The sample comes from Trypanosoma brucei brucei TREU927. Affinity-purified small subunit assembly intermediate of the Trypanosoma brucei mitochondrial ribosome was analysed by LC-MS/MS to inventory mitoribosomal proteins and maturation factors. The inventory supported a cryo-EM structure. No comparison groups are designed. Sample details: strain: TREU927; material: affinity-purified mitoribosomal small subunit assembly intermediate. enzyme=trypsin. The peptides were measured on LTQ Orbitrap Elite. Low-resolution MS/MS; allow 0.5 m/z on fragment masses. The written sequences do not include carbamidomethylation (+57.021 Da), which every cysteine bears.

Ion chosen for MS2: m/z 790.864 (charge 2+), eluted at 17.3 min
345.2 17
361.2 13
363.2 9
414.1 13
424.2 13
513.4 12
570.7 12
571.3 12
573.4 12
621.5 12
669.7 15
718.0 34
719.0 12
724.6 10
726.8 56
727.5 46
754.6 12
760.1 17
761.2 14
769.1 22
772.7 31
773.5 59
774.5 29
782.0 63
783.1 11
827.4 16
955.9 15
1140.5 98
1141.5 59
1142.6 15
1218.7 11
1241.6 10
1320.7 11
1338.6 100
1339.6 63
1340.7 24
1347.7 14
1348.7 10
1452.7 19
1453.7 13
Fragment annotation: y3-H2O = 345.2 | y3 = 363.2 | b4-NH3 = 424.2 | y8-H2O++ = 513.4 | y10++ = 621.5 | b12++ or y12-H2O++ = 718.0 | y12++ = 726.8 | b7 = 754.6 | precursor-H2O++ = 782.0 | y6 = 827.4 | y9 = 1140.5 | y9 iso1 = 1141.5 | b10 = 1218.7 | y10 = 1241.6 | y11-H2O = 1320.7 | y11 = 1338.6 | y11 iso1 = 1339.6 | b11 = 1347.7 | b11 iso1 = 1348.7 | y12 = 1452.7 | y12 iso1 = 1453.7
Top hit: KNPTPSEWYDESK
How sure: high
Elemental formula: C70H101N17O25 | Monoisotopic mass: 1579.7155 Da | Bonds covered: 7 of 12 | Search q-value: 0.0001 | Protein: Uncharacterized protein (Tb05.45E22.420, Q57Z37) | Residues: 134-146 | Order not fixed by the main ion series: P5-E7, W8-D10, S12-K13